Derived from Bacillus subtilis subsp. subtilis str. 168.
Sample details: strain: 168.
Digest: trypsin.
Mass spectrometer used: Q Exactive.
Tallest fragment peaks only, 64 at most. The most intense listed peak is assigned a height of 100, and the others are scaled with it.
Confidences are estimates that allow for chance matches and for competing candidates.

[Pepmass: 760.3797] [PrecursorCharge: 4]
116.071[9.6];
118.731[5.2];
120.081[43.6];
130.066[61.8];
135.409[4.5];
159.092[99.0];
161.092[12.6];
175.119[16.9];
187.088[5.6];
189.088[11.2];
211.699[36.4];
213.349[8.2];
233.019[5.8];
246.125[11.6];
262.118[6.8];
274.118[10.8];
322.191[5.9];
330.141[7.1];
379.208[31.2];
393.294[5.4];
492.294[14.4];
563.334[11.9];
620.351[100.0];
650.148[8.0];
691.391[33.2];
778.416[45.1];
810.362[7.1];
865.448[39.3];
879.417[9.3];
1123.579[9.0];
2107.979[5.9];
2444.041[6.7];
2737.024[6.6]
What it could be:
  STFNNTIVTITDTHGNAISWSSAGALGFR (90%)
Modified residues: none; Formula: C133H204N38O44; Theoretical neutral mass: 3037.4894 Da; Mass error: +0.1 ppm; Matched intensity: 72%; Backbone bonds with an ion: 10 of 28; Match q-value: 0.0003; Stretches of unproven order: S1-T2, F3-W20
Identified fragments:
175.12,y1
322.19,y2
379.21,y3
492.29,y4
563.33,y5
620.35,y6
691.39,y7
778.42,y8
865.45,y9
189.09,b2
161.09,a2
246.13,internal-SW-CO
262.12,internal-FN
274.12,internal-SW
330.14,internal-NNT
120.08,immonium F
159.09,immonium W